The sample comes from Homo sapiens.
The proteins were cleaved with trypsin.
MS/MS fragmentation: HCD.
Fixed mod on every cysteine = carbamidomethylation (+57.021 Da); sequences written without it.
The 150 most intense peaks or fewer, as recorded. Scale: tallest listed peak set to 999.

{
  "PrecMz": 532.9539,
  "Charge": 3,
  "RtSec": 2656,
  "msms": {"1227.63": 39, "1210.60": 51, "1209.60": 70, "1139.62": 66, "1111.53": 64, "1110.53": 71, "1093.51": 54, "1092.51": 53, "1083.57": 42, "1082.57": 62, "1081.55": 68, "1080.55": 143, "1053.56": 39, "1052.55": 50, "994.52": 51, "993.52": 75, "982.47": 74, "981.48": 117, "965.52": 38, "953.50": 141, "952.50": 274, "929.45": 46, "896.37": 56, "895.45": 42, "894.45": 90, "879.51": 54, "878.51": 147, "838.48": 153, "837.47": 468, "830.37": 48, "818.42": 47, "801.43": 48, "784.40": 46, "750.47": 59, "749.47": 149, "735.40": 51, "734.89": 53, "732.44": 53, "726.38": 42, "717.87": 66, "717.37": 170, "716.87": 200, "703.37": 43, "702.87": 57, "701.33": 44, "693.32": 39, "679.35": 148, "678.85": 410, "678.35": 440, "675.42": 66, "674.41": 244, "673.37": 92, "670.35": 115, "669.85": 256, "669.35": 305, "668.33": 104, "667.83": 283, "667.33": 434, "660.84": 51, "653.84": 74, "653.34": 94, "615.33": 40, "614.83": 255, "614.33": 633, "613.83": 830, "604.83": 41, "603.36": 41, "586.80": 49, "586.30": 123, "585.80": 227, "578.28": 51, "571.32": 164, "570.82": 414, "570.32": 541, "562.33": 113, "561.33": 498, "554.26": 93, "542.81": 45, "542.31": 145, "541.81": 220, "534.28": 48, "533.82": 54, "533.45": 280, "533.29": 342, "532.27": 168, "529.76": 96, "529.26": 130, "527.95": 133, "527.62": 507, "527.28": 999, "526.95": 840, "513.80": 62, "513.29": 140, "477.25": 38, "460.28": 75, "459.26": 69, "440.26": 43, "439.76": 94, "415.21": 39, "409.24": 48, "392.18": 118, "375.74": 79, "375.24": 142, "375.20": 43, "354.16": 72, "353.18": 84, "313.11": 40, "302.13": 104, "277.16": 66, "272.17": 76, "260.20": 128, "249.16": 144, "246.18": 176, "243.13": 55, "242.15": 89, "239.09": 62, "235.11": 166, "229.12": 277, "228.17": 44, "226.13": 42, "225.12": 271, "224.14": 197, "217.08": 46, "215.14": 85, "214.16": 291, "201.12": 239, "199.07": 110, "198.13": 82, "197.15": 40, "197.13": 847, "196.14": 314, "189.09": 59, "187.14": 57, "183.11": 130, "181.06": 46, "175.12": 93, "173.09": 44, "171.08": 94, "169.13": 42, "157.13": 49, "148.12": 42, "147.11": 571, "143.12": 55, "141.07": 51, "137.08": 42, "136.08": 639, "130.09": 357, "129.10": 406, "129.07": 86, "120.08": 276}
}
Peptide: QLESGGFEARLYVK (prob. 0.99)
Modified residues: none | Formula: C72H113N19O22 | Calculated monoisotopic mass: 1595.8308 Da | Share of listed intensity explained: 63% | Bond coverage: 11 of 13 | From protein: Exocyst complex component 8 (EXOC8, Q8IYI6) | Protein positions: 16-29 | Organism: Homo sapiens | Measured neutral mass: 1595.840 Da | Order not shown by the fragments: A9-L11
Marked peaks: y1 at 147.11, y2 at 246.18, y3 at 409.24, y6 at 749.47, y7 at 878.51, y7(2+) at 439.76, y8(2+) at 513.29, y9(2+) at 541.81, y10 at 1139.62, y10(2+) at 570.32, y11(2+) at 613.83, y12(2+) at 678.35, y13(2+) at 734.89, b2 at 242.15, y1-18 at 129.10, y1-17 at 130.09, y2-18 at 228.17, y6-17 at 732.44, y11-18(2+) at 604.83, y12-18(2+) at 669.35, y13-17(2+) at 726.38, b2-18 at 224.14, b2-17 at 225.12, b3-18 at 353.18, b3-17 at 354.16, b6-18 at 554.26, b7-18 at 701.33, b8-18 at 830.37, b10-18(2+) at 529.26, b11-18(2+) at 585.80, b12-18(2+) at 667.33, b13-18(2+) at 716.87, a2 at 214.16, p-18(3+) at 526.95, int. ES-28 at 189.09, int. ES-18 at 199.07, int. LE-28 at 215.14, int. ES at 217.08, int. LE at 243.13, int. LY-28 at 249.16, int. LY at 277.16, imm. F at 120.08, imm. Y at 136.08, imm. Y M+1 at 137.08, y1 M+1 at 148.12, b2-17 M+1 at 226.13, y7(2+) M+1 at 440.26, y8(2+) M+1 at 513.80, p-18(3+) M+1 at 527.28, p-18(3+) M+2 at 527.62, p-18(3+) M+3 at 527.95, b10-18(2+) M+1 at 529.76, y9(2+) M+1 at 542.31, y9(2+) M+2 at 542.81, y10(2+) M+1 at 570.82, y10(2+) M+2 at 571.32, b11-18(2+) M+1 at 586.30, b11-18(2+) M+2 at 586.80, y11(2+) M+1 at 614.33, y11(2+) M+2 at 614.83, y11(2+) M+3 at 615.33, b12-18(2+) M+1 at 667.83, b12-18(2+) M+2 at 668.33, y12-18(2+) M+1 at 669.85, y12-18(2+) M+2 at 670.35, y12(2+) M+1 at 678.85, y12(2+) M+2 at 679.35, b13-18(2+) M+1 at 717.37, b13-18(2+) M+2 at 717.87, y13(2+) M+1 at 735.40, y6 M+1 at 750.47